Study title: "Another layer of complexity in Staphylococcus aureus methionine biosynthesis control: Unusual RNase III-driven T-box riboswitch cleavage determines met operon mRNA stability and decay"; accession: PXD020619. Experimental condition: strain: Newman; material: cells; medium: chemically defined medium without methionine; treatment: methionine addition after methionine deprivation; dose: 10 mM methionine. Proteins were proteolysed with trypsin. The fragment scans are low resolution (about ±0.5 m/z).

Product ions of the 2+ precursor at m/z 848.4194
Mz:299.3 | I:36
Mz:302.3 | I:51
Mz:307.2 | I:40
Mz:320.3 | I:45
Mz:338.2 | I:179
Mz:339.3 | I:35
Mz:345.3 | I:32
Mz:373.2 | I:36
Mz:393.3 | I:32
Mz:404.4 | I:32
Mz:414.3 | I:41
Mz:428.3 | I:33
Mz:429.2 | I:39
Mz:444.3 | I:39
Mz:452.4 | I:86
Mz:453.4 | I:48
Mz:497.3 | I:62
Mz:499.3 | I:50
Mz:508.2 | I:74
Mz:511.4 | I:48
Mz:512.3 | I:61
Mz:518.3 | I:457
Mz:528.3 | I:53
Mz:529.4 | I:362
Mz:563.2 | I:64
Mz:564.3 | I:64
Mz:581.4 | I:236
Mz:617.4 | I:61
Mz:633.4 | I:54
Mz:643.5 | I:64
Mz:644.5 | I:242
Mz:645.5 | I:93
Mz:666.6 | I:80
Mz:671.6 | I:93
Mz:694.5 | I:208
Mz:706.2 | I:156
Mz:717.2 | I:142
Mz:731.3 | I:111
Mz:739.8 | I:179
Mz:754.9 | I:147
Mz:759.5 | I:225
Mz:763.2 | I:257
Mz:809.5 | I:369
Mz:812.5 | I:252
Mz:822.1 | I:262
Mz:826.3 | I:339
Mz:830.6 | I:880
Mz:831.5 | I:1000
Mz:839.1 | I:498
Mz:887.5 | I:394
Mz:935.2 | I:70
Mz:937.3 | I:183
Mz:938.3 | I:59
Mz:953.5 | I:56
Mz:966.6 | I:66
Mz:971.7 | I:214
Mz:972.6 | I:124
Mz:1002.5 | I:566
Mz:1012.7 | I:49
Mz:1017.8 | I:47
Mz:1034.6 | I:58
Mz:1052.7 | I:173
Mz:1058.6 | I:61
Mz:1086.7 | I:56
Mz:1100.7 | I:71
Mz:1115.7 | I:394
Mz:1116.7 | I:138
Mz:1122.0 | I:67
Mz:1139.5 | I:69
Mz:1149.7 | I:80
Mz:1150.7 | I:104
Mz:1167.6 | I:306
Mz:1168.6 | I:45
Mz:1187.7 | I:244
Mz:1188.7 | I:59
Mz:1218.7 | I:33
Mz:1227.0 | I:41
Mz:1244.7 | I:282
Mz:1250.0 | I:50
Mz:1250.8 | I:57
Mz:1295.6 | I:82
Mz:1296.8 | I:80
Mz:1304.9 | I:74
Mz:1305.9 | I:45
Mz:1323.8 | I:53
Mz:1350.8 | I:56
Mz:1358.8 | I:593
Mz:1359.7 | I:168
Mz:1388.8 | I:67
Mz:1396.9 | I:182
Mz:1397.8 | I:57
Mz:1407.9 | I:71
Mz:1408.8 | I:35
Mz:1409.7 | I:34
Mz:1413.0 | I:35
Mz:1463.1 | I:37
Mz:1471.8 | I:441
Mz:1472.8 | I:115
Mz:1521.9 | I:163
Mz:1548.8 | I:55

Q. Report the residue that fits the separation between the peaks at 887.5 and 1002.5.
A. The peaks are 115.0 apart, matching aspartate (D) with residue mass 115.0.

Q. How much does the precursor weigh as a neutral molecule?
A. 1694.824 Da, found by subtracting 1.00728 from the m/z and multiplying the difference by 2.

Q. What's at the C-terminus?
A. That is arginine (R).

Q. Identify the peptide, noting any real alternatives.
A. {"SHLNELDQDDQLIR": "99%"}

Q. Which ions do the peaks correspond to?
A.
529.4  y4
644.5  y5
759.5  y6
887.5  y7
444.3  y7^2
1002.5  y8
1115.7  y9
1244.7  y10
1358.8  y11
1471.8  y12
338.2  b3
452.4  b4
581.4  b5
694.5  b6
809.5  b7
1052.7  b9
1167.6  b10
1295.6  b11
1408.8  b12
1521.9  b13
511.4  y4-18
512.3  y4-17
320.3  b3-18
564.3  b5-17
1034.6  b9-18
1139.5  a10
839.1  precursor-18^2
645.5  y5 13C
1116.7  y9 13C
1168.6  b10 13C
1296.8  b11 13C
1359.7  y11 13C
1409.7  b12 13C
1472.8  y12 13C